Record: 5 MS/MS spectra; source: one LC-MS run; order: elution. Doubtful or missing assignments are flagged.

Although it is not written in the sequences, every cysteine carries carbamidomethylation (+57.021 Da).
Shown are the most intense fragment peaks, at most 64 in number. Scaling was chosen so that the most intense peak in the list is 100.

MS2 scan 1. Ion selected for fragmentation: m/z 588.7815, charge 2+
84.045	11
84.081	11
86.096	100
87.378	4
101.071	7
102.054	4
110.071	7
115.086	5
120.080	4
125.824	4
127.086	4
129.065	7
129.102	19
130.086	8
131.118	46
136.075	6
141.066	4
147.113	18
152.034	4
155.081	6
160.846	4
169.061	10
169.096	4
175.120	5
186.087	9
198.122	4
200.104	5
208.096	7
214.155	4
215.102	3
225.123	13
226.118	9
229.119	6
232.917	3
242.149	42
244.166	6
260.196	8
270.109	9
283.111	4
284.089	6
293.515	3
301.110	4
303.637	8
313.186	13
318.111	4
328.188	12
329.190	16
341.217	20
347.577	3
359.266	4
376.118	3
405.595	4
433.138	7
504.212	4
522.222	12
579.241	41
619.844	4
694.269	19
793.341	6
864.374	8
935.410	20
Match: LQAAVDGP[Oxidation]M[Oxidation]DK (prob. 0.75)
Marked peaks: 84.05 imm. Q-NH3, 84.08 imm. K-NH3, 86.10 imm. L/I, 101.07 imm. Q, 129.10 y1-H2O, 130.09 y1-NH3, 147.11 y1, 200.10 internal QA, 214.16 a2, 215.10 internal VD, 225.12 b2-NH3, 242.15 b2, 313.19 b3, 318.11 internal GP[Oxidation]M[Oxidation], 376.12 internal P[Oxidation]M[Oxidation]D, 433.14 internal DGP[Oxidation]M[Oxidation], 504.21 y4-H2O, 522.22 y4, 579.24 y5, 694.27 y6, 793.34 y7, 864.37 y8, 935.41 y9

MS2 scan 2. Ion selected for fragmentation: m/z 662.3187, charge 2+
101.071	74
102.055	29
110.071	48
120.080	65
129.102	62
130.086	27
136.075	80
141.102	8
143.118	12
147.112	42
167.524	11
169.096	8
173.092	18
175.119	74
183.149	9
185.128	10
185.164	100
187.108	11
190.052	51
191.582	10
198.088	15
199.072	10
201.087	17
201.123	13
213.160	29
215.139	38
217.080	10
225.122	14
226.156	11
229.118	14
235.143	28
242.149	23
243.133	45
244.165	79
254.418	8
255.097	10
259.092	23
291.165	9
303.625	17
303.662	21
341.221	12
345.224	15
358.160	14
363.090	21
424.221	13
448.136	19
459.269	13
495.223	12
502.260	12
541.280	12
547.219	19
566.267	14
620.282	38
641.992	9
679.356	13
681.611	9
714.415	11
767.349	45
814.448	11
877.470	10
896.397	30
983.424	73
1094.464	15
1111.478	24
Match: VLQSEFCN[Deamidated]AVR (prob. 0.99)
Error: -4.6 ppm; Intensity explained: 38%
Marked peaks: 101.07 imm. Q, 102.06 imm. E, 120.08 imm. F, 175.12 y1, 185.16 a2, 213.16 b2, 341.22 b3, 345.22 y3, 620.28 y5, 767.35 y6, 896.40 y7, 983.42 y8, 1094.46 y9-NH3, 1111.48 y9

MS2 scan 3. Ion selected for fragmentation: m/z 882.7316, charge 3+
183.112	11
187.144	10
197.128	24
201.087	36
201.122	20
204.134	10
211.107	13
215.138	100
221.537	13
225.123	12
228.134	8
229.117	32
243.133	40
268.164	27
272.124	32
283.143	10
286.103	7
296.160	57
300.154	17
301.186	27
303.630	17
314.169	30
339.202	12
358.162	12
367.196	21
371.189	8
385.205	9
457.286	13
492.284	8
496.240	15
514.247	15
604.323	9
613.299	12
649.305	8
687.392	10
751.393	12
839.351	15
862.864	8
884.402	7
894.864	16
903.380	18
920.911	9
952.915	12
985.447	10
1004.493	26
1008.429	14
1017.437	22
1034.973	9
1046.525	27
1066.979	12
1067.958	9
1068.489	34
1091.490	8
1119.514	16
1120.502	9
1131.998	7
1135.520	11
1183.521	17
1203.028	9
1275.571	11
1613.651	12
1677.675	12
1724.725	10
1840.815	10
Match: ELAAEVEVQD[Dehydrated]GPNEDGEMFM[Oxidation]RPGK (prob. 0.75); or ELAAEVEVQDGPNE[Dehydrated]DGEMFM[Oxidation]RPGK (prob. 0.10)
Positional isomers that this scan does not fully resolve.
Marked peaks for the leading candidate: 201.09 internal AE, 201.12 internal EV-CO, 204.13 y2, 211.11 internal EV-H2O, 215.14 a2, 225.12 b2-H2O, 228.13 internal VQ, 229.12 internal EV, 243.13 b2, 272.12 internal AAE, 296.16 b3-H2O, 300.15 internal AEV, 301.19 y3, 314.17 b3, 358.16 internal EVE, 367.20 b4-H2O, 371.19 internal AAEV, 385.21 b4, 457.29 y4, 496.24 b5-H2O, 514.25 b5, 604.32 y5, 687.39 y6-CH4SO, 751.39 y6, 839.35 y15++, 894.86 y16-NH3++, 903.38 y16++, 920.91 y17-CH4SO++, 952.92 y17++, 1004.49 y9-CH4SO, 1008.43 y18-H2O++, 1017.44 y18++, 1034.97 y19-CH4SO++, 1066.98 y19++, 1068.49 y9, 1119.51 y10-CH4SO, 1183.52 y10, 1677.68 y15, 1840.82 y17-CH4SO

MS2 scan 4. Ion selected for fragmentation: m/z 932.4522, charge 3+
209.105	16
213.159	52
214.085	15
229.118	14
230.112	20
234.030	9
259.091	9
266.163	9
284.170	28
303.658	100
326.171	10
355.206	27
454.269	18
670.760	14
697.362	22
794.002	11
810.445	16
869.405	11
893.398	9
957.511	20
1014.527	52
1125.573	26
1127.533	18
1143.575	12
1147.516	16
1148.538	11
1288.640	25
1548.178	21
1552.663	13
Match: LVVEM[Oxidation]GGRCEFEEVQGFLDQVAHK picked at isotope +2 (prob. 0.85)
Intensity explained: 50%
Marked peaks: 213.16 b2, 229.12 internal VE, 259.09 internal EE, 284.17 y2, 355.21 y3, 454.27 y4, 697.36 y6, 810.45 y7, 957.51 y8, 1014.53 y9, 1125.57 y10-NH3, 1147.52 b10, 1552.66 b13

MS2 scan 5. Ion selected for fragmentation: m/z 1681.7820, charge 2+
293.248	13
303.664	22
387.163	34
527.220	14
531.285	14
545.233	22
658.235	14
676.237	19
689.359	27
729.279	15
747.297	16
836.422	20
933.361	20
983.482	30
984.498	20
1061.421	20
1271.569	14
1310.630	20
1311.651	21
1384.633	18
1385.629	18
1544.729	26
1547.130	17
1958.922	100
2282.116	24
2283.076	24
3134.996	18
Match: QFQGTDSGEEPLLPTSESFGGNVFFSAQNAAK picked at isotope +2 (prob. 0.90)
Intensity explained: 68%
Marked peaks: 387.16 b3-NH3, 531.29 y5, 545.23 b5-NH3, 689.36 y7, 747.30 b7-NH3, 836.42 y8, 933.36 b9-NH3, 983.48 y9, 1061.42 b10-H2O, 1271.57 b12-H2O, 1310.63 y13, 1384.63 b13-H2O, 1385.63 b13-NH3, 1544.73 y15, 1958.92 y19, 2282.12 y22

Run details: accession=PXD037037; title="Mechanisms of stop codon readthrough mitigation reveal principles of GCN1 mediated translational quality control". Species listed for the study: Caenorhabditis elegans and Homo sapiens. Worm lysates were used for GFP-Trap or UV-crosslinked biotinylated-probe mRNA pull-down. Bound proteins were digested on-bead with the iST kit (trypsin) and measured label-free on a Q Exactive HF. Protease: trypsin. Instrument: Q Exactive HF; fragmentation: HCD.